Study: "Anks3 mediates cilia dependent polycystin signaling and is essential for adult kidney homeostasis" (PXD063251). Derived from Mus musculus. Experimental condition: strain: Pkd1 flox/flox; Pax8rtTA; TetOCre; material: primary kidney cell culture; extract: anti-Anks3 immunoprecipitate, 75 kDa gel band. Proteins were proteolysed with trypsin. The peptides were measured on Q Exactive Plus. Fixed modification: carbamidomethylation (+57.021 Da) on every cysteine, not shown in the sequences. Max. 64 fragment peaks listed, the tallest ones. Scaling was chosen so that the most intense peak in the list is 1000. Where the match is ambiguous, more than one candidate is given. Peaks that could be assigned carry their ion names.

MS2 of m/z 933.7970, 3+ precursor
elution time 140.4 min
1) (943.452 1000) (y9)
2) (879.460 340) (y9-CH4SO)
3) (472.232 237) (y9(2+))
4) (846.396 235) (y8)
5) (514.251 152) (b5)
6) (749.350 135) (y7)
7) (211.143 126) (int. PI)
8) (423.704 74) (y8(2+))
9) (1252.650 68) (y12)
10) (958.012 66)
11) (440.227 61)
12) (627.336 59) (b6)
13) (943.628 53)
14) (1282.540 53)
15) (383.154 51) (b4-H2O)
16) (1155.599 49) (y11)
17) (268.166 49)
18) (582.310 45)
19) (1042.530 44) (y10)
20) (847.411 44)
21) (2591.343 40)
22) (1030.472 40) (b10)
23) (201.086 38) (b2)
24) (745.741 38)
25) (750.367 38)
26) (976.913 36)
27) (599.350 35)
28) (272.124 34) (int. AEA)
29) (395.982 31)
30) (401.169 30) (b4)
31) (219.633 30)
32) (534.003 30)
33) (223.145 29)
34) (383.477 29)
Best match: EAEALLQSMGLTTDSPIVPPPM[Oxidation]SPSSK (90%)
Modified residues: oxidation on M22
Formula: C120H199N29O43S2
Precursor error: -0.9 ppm
Intensity explained: 79%
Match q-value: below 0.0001
Organism: Mus musculus
Measured neutral mass: 2798.369 Da
Stretches of unproven order: E1-A2, E3-A4, Q7-G10, L11-S15, P21-K27